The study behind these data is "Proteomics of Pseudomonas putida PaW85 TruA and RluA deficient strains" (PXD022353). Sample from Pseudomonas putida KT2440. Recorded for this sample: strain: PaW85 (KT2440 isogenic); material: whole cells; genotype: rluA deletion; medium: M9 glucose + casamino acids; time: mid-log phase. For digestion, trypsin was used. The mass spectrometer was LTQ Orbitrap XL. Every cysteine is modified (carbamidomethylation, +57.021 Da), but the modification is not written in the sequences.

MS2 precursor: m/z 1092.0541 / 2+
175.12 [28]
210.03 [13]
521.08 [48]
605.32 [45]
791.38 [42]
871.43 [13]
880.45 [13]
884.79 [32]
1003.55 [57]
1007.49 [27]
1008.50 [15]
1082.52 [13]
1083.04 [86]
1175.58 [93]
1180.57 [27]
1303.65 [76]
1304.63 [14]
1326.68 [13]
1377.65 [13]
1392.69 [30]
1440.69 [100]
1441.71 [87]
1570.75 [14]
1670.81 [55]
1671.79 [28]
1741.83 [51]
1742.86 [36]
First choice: AVASLATEHQGDLVGEWMLR (confidence 0.90)
PTMs: none; Elemental formula: C95H151N27O30S; Monoisotopic mass: 2182.0841 Da; Precursor mass error: +4.4 ppm; Backbone bonds with an ion: 9 of 19; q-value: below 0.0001; From protein: Glutamine amidotransferase, class I (PP_1842, Q88LT5); Neutral mass: 2182.094 Da; Residues the ladder does not order: A1-L5, T7-E8, G11-D12, L13-V14, G15-E16, W17-L19
Fragment matches:
y12	1440.69
y10	1175.58
p-H2O++	1083.04
y11	1303.65
y8	1003.55
y14	1670.81
y15	1741.83
y4	605.32
y6	791.38
b14	1392.69
y1	175.12
b12	1180.57
b10	1008.50
b9	880.45
y15++	871.43